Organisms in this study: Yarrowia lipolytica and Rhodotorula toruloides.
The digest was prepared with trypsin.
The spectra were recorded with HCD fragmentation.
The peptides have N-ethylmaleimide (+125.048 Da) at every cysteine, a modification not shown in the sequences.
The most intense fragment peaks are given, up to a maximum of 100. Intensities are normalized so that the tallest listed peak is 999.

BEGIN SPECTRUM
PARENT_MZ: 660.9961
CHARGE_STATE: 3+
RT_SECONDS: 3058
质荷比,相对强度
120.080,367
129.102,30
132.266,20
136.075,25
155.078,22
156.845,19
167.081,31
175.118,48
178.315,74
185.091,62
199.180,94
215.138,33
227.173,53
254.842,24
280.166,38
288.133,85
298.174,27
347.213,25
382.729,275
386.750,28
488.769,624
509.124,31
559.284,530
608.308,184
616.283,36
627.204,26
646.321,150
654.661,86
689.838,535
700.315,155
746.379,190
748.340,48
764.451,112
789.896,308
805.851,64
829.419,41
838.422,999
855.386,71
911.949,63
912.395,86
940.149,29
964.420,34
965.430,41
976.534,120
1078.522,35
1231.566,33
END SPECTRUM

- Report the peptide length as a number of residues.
  The peptide is 19 residues long.

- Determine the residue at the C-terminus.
  R (arginine).

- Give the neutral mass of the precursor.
  In daltons, 1979.966, from (m/z − 1.00728) × 3.

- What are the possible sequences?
  ASFPSISAEDPDAPAPPRR, very high, 99%

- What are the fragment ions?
  120.080 F immonium
167.081 internal PS-H2O
175.118 y1
185.091 internal PS
280.166 internal PSI-H2O
288.133 b3-H2O
298.174 internal PSI
347.213 y6++
382.729 y7++
488.769 y9++
559.284 y16+++
608.308 y17+++
646.321 y12++
689.838 y13++
746.379 y14++
764.451 y7
789.896 y15++
829.419 y16-H2O++
838.422 y16++
911.949 y17++
976.534 y9